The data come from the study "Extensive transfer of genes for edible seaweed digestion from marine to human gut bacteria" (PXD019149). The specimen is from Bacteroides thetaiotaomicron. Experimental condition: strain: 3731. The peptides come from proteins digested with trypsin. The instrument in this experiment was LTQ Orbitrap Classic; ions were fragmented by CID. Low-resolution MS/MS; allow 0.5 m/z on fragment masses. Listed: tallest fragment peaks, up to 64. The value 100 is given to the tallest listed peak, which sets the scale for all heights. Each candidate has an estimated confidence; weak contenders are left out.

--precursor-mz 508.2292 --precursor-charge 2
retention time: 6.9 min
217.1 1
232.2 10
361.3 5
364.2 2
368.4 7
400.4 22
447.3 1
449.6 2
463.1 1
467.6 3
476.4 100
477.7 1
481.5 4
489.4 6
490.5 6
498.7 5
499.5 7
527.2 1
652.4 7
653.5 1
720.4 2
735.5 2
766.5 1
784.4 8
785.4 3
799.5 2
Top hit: SEM[Oxidation]YKEGR - 0.99
Modified residues: oxidation on M3; Molecular formula: C41H66N12O16S; Intensity explained: 36%; Bond coverage: 5 of 7; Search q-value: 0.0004; Protein: Small ribosomal subunit protein uS3 (rpsC, Q8A482); Protein positions: 164-171; Neutral mass: 1014.444 Da
Ions assigned:
b2	217.1
y2	232.2
y3	361.3
b3	364.2
y6++	400.4
y4	489.4
p-H2O++	499.5
b4	527.2
y5	652.4
y5 iso1	653.5
b6	784.4
b6 iso1	785.4
y6	799.5